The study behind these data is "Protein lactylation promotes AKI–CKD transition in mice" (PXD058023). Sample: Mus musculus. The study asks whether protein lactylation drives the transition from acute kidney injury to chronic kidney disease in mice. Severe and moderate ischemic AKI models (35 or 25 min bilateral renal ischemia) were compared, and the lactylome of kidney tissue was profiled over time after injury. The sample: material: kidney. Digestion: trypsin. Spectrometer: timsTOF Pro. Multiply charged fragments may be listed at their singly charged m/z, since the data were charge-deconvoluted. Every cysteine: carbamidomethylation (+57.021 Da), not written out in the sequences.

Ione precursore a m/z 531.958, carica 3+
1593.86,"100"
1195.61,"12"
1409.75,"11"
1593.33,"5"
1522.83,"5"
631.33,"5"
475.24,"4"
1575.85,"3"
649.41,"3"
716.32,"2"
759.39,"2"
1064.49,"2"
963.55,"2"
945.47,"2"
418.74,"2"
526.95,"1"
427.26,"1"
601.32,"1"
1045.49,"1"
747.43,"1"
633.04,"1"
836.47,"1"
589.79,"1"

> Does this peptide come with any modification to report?
Yes, list hydroxyisobutyrylation on K3.

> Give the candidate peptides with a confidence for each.
ALK(hib)HLWQGVHYR
Posterior probability: 0.85

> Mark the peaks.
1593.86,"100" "precursor+"
1195.61,"12" "y9+"
1409.75,"11" "y10+"
1593.33,"5" "unassigned"
1522.83,"5" "y11+"
631.33,"5" "y5+"
475.24,"4" "y3+"
1575.85,"3" "unassigned"
649.41,"3" "b5+"
716.32,"2" "unassigned"
759.39,"2" "y6+"
1064.49,"2" "unassigned"
963.55,"2" "b7+"
945.47,"2" "y7+"
418.74,"2" "unassigned"
526.95,"1" "unassigned"
427.26,"1" "unassigned"
601.32,"1" "unassigned"
1045.49,"1" "unassigned"
747.43,"1" "unassigned"
633.04,"1" "unassigned"
836.47,"1" "unassigned"
589.79,"1" "y9-NH3++"

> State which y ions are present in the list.
y3, y5, y6, y7, y9, y10 and y11.

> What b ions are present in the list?
b5 and b7.

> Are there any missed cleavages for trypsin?
No site was missed.

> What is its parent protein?
NAD(P)H oxidoreductase RTN4IP1, mitochondrial (Rtn4ip1, Q924D0), residues 328 to 339.